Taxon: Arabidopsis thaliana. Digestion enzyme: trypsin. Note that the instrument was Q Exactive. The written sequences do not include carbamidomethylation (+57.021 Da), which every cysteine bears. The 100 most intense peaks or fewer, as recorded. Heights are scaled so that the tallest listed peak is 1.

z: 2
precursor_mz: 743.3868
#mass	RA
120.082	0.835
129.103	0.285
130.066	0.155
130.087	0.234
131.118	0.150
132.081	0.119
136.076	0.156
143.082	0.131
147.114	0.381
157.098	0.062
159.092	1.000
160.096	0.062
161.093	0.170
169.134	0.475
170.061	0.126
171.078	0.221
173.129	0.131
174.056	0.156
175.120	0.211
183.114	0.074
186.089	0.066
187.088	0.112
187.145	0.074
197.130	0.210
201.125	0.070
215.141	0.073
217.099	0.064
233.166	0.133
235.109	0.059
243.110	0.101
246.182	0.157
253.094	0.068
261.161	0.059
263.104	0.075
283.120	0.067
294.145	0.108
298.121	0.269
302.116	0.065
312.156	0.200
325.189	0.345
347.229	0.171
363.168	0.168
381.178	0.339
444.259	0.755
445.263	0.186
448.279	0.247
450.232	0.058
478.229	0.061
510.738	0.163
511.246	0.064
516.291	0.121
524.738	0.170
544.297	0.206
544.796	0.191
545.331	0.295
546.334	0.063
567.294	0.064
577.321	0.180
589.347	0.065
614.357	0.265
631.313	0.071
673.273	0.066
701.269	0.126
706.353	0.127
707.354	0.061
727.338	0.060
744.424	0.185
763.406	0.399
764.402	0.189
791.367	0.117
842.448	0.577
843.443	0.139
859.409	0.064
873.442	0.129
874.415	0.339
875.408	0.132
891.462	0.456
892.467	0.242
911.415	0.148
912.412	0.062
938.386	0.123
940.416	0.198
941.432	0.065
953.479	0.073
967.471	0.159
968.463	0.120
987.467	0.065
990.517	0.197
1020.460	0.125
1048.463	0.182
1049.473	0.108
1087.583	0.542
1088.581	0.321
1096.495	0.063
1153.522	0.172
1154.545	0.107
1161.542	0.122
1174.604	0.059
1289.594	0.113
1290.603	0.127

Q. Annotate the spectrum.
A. 147.114 y1 +K, 246.182 y2 +V, 347.229 y3 +T, 448.279 y4 +T, 577.321 y5 +E, 763.406 y6 +W, 891.462 y7 +Q, 990.517 y8 +V, 1087.583 y9 +P, 544.297 y9++, 1174.604 y10 +S, 312.156 b3 +(pyro)-QVT, 129.103 y1-H2O, 130.087 y1-NH3, 873.442 y7-H2O, 294.145 b3-H2O, 381.178 b4-H2O, 478.229 b5-H2O, 706.353 b7-NH3, 183.114 a2, 325.189 int(PVQ), 159.092 immonium W, 160.096 immonium W iso1, 544.796 y9++ iso1, 707.354 b7-NH3 iso1, 892.467 y7 iso1, 1088.581 y9 iso1

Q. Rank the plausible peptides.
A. (pyro)-QVTSPVQWETTVK 0.99

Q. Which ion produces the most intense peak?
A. That peak, m/z 159.092, is immonium W: the immonium ion of tryptophan.